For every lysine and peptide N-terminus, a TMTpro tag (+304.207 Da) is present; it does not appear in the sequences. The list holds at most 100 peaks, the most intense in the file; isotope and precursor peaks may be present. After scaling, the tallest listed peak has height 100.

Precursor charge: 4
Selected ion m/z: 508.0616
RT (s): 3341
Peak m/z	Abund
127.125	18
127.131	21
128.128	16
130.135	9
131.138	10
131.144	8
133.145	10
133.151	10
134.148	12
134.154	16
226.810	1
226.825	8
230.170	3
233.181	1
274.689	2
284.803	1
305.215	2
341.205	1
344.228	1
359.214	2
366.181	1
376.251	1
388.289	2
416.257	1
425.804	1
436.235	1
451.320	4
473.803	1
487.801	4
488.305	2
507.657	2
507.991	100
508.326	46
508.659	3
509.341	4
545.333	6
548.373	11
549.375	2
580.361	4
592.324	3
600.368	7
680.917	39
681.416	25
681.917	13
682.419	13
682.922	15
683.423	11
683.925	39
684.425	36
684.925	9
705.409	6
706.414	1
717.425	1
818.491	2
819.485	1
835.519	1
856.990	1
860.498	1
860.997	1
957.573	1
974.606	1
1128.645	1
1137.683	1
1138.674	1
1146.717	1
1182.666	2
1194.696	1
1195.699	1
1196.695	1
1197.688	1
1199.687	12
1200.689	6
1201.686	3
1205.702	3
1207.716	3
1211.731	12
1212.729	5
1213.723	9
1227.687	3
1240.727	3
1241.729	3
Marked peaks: y1 +K 451.320, y2 +E 580.361, y3 +H 717.425, y3++ 359.214, b2++ +KL 425.804, b5++ +YAD 600.368, cleaved tag 305.215, tag reporter 127.125, tag reporter 127.131, tag reporter 128.128, tag reporter 130.135, tag reporter 131.138, tag reporter 131.144, tag reporter 133.145, tag reporter 133.151, tag reporter 134.148, tag reporter 134.154
Ranked matches: {"KLYADLHEK": 0.90}
Molecular formula: C75[13C]21H156N16[15N]6O24
Monoisotopic mass: 2028.2189 Da
Mass error: -0.8 ppm
Matched intensity: 23%
Cleavages seen: 5 of 8
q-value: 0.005
Protein match: Putative formiminoglutamase (Bd1603, Q6MMM4)
Position in protein: 148-156
Organism: Bdellovibrio bacteriovorus
Neutral mass: 2028.217 Da
Order taken from the database: K1-L2, Y3-D5
Likely co-fragmented peptide: AESLLRPK (3+), giving y2 548.373, b3 592.324, b4 705.409, b5 818.491, y7 1146.717

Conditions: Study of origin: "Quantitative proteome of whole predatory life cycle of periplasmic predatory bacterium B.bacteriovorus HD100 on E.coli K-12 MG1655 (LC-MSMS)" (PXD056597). Species of origin: Bdellovibrio bacteriovorus HD100. Experimental condition: strain: HD100 and K-12 MG1655; material: cell pellet; genotype: wild type; medium: Ca/HEPES buffer. Protein digestion was performed with trypsin. Mass spectrometer: Orbitrap Fusion Lumos.